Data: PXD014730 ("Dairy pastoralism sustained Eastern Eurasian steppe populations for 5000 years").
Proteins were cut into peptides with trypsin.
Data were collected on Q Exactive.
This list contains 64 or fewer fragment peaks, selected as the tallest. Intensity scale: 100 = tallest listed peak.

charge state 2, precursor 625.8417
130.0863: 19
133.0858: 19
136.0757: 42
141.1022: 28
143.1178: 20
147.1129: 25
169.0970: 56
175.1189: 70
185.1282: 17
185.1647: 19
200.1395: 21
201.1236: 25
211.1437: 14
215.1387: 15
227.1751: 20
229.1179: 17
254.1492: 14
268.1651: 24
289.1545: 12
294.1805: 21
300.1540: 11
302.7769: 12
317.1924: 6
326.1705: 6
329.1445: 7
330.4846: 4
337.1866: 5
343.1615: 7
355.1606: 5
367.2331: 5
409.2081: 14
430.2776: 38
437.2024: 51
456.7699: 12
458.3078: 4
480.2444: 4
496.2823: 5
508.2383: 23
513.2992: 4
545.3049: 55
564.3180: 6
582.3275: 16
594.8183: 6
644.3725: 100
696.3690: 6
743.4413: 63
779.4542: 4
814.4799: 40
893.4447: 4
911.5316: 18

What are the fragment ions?
141.1022 -> internal PA-CO; 169.0970 -> internal PA; 175.1189 -> y1; 185.1282 -> internal LA; 201.1236 -> internal DL-CO; 211.1437 -> internal LP; 229.1179 -> internal DL; 268.1651 -> internal PAV; 300.1540 -> internal DLA; 317.1924 -> y3; 326.1705 -> internal DLP; 367.2331 -> internal PAVV; 409.2081 -> a4; 430.2776 -> y4; 437.2024 -> b4; 480.2444 -> a5; 508.2383 -> b5; 545.3049 -> y5; 644.3725 -> y6; 743.4413 -> y7; 814.4799 -> y8; 911.5316 -> y9

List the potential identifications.
(-17.03)-QDLPAVVDLAAR - 99%